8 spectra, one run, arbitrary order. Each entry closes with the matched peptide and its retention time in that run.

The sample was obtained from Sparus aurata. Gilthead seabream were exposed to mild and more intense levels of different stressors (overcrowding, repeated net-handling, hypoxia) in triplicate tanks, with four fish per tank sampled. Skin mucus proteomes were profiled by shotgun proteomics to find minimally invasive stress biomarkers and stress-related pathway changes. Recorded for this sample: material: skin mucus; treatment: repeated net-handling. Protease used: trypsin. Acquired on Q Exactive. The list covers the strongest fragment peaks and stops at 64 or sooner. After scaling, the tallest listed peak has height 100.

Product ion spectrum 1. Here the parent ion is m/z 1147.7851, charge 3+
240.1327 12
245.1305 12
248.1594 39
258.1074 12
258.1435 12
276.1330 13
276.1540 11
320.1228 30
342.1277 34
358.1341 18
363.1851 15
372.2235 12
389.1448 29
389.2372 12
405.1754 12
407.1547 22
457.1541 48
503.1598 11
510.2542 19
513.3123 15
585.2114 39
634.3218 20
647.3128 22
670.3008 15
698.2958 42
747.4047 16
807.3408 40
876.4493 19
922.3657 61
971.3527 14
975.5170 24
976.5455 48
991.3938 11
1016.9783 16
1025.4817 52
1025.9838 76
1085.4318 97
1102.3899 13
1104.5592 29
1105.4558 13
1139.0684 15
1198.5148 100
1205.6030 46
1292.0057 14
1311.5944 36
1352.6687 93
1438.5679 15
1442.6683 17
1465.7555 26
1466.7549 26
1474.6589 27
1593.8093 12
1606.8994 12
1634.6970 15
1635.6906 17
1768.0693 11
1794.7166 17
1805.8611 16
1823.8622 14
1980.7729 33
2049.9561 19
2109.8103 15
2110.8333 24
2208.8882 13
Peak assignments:
248.1594	y2
320.1228	b3
363.1851	y3
389.1448	b4-H2O
405.1754	int. FQE
407.1547	b4
510.2542	y4
647.3128	y5
807.3408	y6
922.3657	y7
971.3527	b8
1085.4318	y8
1102.3899	b9
1198.5148	y9
1292.0057	y20-NH3^2+
1311.5944	y10
1474.6589	y11
1634.6970	y12
1635.6906	y12 M+1
1794.7166	y13
1980.7729	y15
2109.8103	y16
2208.8882	y17
Sequence: DGFSC(cam)FQEMMVEGEC(cam)C(cam)YILYDC(cam)HFDTK [very strong]
tR = 146.5 min

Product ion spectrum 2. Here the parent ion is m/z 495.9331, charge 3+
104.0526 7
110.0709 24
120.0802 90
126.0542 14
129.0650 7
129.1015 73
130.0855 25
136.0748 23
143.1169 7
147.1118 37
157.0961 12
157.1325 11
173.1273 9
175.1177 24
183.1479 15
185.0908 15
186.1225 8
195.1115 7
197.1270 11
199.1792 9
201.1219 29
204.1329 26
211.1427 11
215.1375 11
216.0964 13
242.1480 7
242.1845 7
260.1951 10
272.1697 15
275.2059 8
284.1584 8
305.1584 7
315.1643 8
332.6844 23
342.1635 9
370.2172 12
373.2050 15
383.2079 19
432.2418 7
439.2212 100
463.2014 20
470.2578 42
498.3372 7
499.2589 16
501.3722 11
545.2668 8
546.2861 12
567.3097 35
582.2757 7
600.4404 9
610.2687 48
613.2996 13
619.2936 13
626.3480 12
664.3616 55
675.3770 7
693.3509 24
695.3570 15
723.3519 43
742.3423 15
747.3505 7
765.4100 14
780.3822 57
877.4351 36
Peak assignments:
110.0709	imm(H)
120.0802	imm(F)
129.1015	y1-H2O
130.0855	y1-NH3
147.1118	y1
284.1584	y5^2+
332.6844	y6^2+
373.2050	y3
463.2014	b5
470.2578	y4
567.3097	y5
582.2757	a6
610.2687	b6
664.3616	y6
695.3570	a7
723.3519	b7
Sequence: HGPNGFIVPPPPEK [very strong]
tR = 62.0 min

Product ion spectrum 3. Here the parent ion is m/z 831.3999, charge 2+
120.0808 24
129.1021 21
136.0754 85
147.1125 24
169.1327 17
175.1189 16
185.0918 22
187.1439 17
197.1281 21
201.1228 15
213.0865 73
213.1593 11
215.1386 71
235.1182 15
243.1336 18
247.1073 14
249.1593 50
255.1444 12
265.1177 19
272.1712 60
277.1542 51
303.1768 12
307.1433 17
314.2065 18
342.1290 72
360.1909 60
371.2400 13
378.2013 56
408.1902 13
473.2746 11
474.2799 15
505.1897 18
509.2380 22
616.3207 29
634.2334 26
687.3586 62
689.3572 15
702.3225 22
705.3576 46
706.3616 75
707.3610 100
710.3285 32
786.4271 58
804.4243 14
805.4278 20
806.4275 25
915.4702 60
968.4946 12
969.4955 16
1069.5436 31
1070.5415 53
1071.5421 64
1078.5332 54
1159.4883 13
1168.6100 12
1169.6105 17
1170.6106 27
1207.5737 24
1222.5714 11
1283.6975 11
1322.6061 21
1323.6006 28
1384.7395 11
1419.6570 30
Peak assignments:
136.0754	imm(Y)
175.1189	y1
215.1386	a2
243.1336	b2
255.1444	y2-NH3
272.1712	y2
342.1290	int. PDE
371.2400	y3
505.1897	int. PDEY
616.3207	y5
634.2334	int. PDEYE
687.3586	y6
710.3285	y12^2+
786.4271	y7
915.4702	y8
1078.5332	y9
1207.5737	y10
1322.6061	y11
1323.6006	y11 M+1
1419.6570	y12
Sequence: ELPDEYEVANMVPR [strong]
tR = 113.4 min

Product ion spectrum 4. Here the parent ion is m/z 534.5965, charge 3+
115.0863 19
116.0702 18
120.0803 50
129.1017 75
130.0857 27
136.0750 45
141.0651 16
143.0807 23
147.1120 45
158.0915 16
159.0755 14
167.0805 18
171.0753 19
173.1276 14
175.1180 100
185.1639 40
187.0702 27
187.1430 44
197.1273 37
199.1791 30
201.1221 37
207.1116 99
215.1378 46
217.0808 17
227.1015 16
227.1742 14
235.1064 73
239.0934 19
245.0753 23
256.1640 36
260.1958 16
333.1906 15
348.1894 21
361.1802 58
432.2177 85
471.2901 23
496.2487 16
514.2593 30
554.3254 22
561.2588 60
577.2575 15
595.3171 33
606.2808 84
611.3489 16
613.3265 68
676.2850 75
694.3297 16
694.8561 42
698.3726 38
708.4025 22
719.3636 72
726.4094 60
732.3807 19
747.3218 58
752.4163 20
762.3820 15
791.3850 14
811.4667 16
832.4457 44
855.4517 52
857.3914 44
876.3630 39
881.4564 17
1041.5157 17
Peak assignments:
158.0915	y1-NH3
175.1180	y1
215.1378	a2
361.1802	y3
432.2177	y4
496.2487	b4-H2O
514.2593	b4
561.2588	y5
595.3171	b5-H2O
613.3265	b5
676.2850	y6
708.4025	b6-H2O
726.4094	b6
747.3218	y7
855.4517	b7
876.3630	y8
1041.5157	b9
Sequence: EIRDVLEADEAGER [very strong]
tR = 60.1 min

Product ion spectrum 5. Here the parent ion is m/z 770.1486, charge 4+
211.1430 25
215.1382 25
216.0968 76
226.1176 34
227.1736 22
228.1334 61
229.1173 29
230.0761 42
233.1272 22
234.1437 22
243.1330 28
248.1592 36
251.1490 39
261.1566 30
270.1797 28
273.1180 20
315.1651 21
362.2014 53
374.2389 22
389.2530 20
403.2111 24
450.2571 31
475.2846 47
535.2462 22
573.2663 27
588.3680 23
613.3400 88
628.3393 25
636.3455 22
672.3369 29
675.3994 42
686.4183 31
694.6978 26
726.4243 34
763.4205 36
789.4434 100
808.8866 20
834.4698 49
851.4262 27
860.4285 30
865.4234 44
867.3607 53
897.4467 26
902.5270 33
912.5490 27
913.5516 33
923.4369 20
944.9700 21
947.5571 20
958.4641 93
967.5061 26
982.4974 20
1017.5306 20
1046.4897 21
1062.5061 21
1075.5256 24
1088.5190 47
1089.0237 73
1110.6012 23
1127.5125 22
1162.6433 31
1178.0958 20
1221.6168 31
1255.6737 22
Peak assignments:
216.0968	b2
248.1592	y2
273.1180	b3
315.1651	int. INS
362.2014	y3
475.2846	y4
588.3680	y5
636.3455	b6
675.3994	y6
789.4434	y7
808.8866	b15^2+
860.4285	y22^3+
865.4234	b16^2+
902.5270	y8
958.4641	b17^2+
1088.5190	b19^2+
1089.0237	b19^2+ M+1
1162.6433	y10
1178.0958	y20^2+
1221.6168	y21^2+
Sequence: SQGILHSFSGTETDRIWPYINSLLNTK [very strong]
tR = 148.2 min

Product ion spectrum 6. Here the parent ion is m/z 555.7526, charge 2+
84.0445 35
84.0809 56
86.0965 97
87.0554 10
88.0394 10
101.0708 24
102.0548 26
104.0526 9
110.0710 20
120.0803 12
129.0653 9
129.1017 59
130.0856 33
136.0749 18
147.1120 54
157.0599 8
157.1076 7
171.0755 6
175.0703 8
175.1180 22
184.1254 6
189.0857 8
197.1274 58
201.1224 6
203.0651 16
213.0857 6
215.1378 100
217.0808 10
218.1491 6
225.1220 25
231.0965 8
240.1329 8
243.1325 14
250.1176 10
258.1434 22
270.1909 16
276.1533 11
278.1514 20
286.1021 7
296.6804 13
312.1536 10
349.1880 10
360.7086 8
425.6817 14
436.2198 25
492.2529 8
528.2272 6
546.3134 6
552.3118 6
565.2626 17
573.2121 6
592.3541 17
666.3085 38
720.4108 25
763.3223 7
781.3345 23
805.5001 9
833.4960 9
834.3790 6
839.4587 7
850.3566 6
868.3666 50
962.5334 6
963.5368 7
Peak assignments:
84.0445	imm(E-H2O)
84.0809	imm(K-NH3)
86.0965	imm(L/I)
88.0394	imm(D)
102.0548	a1
104.0526	imm(M)
129.1017	y1-H2O
130.0856	y1-NH3
147.1120	y1
175.0703	int. SD-CO
189.0857	int. DT-CO
201.1224	int. LS
203.0651	int. SD
213.0857	int. TE-H2O
215.1378	a2
217.0808	int. DT
225.1220	b2-H2O
231.0965	int. TE
243.1325	b2
278.1514	y2
312.1536	b3-H2O
349.1880	y3
425.6817	y8-H2O^2+
436.2198	y4
528.2272	b5-H2O
565.2626	y5
666.3085	y6
763.3223	y7-H2O
781.3345	y7
850.3566	y8-H2O
868.3666	y8
Sequence: ELSDTESAMK [very strong]
tR = 27.0 min

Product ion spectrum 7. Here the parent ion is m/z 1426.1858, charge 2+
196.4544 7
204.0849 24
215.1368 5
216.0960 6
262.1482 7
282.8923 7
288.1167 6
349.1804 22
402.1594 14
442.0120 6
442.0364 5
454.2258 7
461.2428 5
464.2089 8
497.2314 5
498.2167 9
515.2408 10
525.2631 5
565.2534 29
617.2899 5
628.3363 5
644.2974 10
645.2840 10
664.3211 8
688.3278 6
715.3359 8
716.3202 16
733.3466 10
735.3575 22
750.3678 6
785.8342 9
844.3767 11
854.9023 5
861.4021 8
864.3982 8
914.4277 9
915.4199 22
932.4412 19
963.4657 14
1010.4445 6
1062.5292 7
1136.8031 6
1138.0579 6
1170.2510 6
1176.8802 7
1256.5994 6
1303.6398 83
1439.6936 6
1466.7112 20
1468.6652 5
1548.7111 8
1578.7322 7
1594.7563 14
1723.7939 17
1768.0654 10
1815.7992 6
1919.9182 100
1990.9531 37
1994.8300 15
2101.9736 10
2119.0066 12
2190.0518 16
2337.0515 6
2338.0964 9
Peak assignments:
216.0960	b2
262.1482	y2
288.1167	int. TGE
349.1804	y3
402.1594	b4
454.2258	int. PVEQ
464.2089	y4
497.2314	b5-H2O
498.2167	b5-NH3
515.2408	b5
565.2534	y5
617.2899	int. PVEQY
644.2974	b6-H2O
645.2840	b6-NH3
664.3211	y6
715.3359	b7-H2O
716.3202	b7-NH3
733.3466	b7
735.3575	y7
844.3767	b8-NH3
861.4021	b8
864.3982	y8
914.4277	b9-H2O
915.4199	b9-NH3
932.4412	b9
963.4657	y9
1062.5292	y10
1303.6398	y13
1466.7112	y14
1548.7111	b14
1594.7563	y15
1723.7939	y16
1919.9182	y18
1990.9531	y19
2101.9736	y20-NH3
2119.0066	y20
2190.0518	y21
Sequence: NTGELFAQAPVEQYPGSVVEAVTDSSR [very strong]
tR = 141.4 min

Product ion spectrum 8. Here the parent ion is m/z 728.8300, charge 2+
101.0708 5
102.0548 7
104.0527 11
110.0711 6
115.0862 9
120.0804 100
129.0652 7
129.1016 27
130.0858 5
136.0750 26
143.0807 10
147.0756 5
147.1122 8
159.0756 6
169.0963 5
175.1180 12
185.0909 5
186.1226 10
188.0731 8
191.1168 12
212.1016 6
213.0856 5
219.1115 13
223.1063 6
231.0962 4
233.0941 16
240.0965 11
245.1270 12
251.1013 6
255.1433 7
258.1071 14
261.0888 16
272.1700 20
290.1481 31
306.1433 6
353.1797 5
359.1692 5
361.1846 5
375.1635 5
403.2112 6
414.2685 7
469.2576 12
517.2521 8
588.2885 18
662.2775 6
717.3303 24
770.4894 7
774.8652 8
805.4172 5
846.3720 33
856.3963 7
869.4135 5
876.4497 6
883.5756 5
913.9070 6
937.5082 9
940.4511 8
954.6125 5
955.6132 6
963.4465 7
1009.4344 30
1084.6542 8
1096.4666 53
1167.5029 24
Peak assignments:
102.0548	imm(E)
104.0527	imm(M)
115.0862	a2
120.0804	imm(F)
136.0750	imm(Y)
143.0807	b2
159.0756	int. AS
175.1180	y1
191.1168	int. AF-CO
219.1115	int. AF
223.1063	int. SY-CO
251.1013	int. SY
255.1433	y2-NH3
272.1700	y2
290.1481	b3
306.1433	int. FAS
359.1692	y6^2+
361.1846	b4
403.2112	y3
517.2521	y4
588.2885	y5
717.3303	y6
846.3720	y7
1009.4344	y8
1096.4666	y9
1167.5029	y10
Sequence: AAFASYEEANMPR [very strong]
tR = 70.4 min